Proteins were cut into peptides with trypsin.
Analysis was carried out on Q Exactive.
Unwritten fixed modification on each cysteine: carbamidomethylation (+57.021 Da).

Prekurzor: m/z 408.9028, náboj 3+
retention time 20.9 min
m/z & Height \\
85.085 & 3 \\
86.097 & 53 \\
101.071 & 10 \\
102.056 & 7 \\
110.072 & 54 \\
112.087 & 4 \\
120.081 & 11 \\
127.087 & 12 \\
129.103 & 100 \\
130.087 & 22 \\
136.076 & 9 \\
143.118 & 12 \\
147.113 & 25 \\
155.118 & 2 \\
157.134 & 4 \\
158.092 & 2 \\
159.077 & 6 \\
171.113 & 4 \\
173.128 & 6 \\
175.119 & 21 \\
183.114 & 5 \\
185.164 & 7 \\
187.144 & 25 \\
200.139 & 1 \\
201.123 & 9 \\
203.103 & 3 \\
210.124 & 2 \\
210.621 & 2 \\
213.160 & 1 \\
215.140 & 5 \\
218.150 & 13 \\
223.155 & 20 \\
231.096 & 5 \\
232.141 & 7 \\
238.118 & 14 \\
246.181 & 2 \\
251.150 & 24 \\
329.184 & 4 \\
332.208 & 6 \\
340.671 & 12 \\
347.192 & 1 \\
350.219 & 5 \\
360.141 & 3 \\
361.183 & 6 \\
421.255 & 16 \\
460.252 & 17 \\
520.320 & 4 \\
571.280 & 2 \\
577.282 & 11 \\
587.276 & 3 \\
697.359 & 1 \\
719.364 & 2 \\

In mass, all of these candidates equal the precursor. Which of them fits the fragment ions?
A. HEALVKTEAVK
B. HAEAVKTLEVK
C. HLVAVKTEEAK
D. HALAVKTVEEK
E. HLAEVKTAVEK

It is C, HLVAVKTEEAK. Matched b and y ions per candidate: 2 for A, 2 for B, 8 for C, 2 for D and 2 for E.

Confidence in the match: 0.99
Interpreted peaks: 86.097 -> imm(L/I) | 102.056 -> imm(E) | 110.072 -> imm(H) | 129.103 -> y1-H2O | 130.087 -> y1-NH3 | 143.118 -> int VA-CO | 147.113 -> y1 | 171.113 -> int VA | 185.164 -> int LV-CO | 200.139 -> y2-H2O | 201.123 -> y2-NH3 | 203.103 -> int TE-CO | 213.160 -> int LV | 218.150 -> y2 | 223.155 -> a2 | 231.096 -> int TE | 251.150 -> b2 | 329.184 -> y3-H2O | 332.208 -> b3-H2O | 347.192 -> y3 | 350.219 -> b3 | 360.141 -> int TEE | 421.255 -> b4 | 520.320 -> b5 | 577.282 -> y5